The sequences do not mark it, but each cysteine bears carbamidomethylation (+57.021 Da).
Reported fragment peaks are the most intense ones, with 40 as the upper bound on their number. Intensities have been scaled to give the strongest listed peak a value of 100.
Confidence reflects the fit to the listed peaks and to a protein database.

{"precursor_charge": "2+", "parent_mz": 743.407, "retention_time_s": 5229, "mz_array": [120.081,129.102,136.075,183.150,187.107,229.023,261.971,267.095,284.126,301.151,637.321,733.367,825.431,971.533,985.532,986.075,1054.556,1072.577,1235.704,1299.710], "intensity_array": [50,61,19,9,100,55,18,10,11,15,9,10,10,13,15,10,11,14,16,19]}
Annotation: 187.107 (y2 +PA), 301.151 (y3 +N), 971.533 (b8), 1072.577 (b9 +T), 1299.710 (b11 +IN), 284.126 (y3-17), 1054.556 (b9-18), 1235.704 (b11-64)
Assignment: KNLINQM[Oxidation]LTINPA
Conf.: fairly confident, 90%
Other candidates: n/a
Mods: oxidation on M7; Formula: C64H112N18O20S; Calculated mass: 1484.8021 Da; Intensity explained: 42%; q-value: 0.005; Order not shown by the fragments: K1-L8, P12-A13

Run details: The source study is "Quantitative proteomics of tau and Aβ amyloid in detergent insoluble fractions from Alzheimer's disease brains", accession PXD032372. Source organism: Homo sapiens. Recorded for this sample: material: frontal cortex; clinical group: Alzheimer's disease. Digested with Lys-N. Acquired on Orbitrap Eclipse with HCD.